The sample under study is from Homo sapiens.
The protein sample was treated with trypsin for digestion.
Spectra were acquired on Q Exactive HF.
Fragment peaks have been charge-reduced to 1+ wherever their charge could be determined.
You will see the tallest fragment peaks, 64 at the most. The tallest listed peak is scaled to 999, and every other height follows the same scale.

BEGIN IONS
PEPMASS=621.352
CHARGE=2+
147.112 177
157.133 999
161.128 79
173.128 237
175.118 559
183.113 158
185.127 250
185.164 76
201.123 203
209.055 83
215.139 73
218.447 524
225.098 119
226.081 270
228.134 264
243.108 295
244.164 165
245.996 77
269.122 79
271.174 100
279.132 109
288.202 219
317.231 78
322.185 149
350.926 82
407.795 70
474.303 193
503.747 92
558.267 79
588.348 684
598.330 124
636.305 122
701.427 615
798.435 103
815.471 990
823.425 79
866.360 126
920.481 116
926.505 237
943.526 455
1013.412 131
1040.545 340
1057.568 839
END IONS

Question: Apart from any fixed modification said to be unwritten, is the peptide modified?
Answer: No, none.

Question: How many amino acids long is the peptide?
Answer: Its length is 11 residues.

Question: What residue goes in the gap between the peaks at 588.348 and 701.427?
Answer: The difference is 113.079, which corresponds to leucine or isoleucine (L/I), residue mass 113.084.

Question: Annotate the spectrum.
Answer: 157.133: a2+, 175.118: y1+, 185.127: b2+, 228.134: internal-IN, 243.108: internal-NQ, 271.174: a3+, 288.202: y2+, 474.303: y4+, 588.348: y5+, 701.427: y6+, 815.471: y7+, 926.505: y8-NH3+, 943.526: y8+, 1040.545: y9-NH3+, 1057.568: y9+

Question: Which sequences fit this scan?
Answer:
  AINQNLNSVLR - secure

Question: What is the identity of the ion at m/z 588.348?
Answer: Peak m/z 588.348 -> y5+: the last 5 residues (NSVLR), charge 1+.

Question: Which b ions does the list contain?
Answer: b2.

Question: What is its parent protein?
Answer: Kinase D-interacting substrate of 220 kDa (KIDINS220, Q9ULH0), residues 814 to 824.